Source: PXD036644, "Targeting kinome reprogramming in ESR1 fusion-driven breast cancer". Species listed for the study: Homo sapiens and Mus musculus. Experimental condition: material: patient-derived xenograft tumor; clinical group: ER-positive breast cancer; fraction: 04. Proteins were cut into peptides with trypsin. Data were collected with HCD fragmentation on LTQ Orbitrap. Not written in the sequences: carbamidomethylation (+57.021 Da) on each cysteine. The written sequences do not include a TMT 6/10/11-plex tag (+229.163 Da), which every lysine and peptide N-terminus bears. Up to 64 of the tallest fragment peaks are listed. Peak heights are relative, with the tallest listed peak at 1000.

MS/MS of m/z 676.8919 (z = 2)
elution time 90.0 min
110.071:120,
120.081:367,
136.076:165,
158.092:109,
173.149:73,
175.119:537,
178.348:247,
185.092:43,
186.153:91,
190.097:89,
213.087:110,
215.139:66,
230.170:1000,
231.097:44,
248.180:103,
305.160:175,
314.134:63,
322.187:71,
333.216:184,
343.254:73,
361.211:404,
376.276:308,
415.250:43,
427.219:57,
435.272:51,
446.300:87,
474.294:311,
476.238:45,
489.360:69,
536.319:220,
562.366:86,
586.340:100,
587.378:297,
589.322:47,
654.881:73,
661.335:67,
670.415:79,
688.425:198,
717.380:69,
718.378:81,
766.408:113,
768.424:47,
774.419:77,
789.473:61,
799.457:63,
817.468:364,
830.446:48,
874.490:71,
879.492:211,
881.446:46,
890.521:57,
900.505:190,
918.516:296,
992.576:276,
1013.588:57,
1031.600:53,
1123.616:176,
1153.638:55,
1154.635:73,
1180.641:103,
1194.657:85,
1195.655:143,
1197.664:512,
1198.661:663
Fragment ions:
175.119: y1 +R
322.187: y2 +F
435.272: y3 +L
536.319: y4 +T
766.408: y6 +TE
879.492: y7 +L
992.576: y8 +I
361.211: b1 +M
474.294: b2 +I
587.378: b3 +L
688.425: b4 +T
817.468: b5 +E
918.516: b6 +T
1031.600: b7 +L
158.092: y1-NH3
305.160: y2-NH3
670.415: b4-H2O
799.457: b5-H2O
900.505: b6-H2O
1013.588: b7-H2O
333.216: a1
446.300: a2
789.473: a5
890.521: a6
213.087: internal TE-H2O
215.139: internal LT
231.097: internal TE
120.081: immonium F
230.170: cleaved tag
Best candidate: MILTETLFR (very high)
Mods: only the fixed ones; Formula: C59[13C]4H106N13[15N]O16S; Calculated mass: 1351.7736 Da; Bonds covered: 8 of 8; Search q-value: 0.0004; Protein's organism: Homo sapiens; Neutral mass: 1351.769 Da; Cleavage: one end was not made by the enzyme; Residues the ladder does not order: none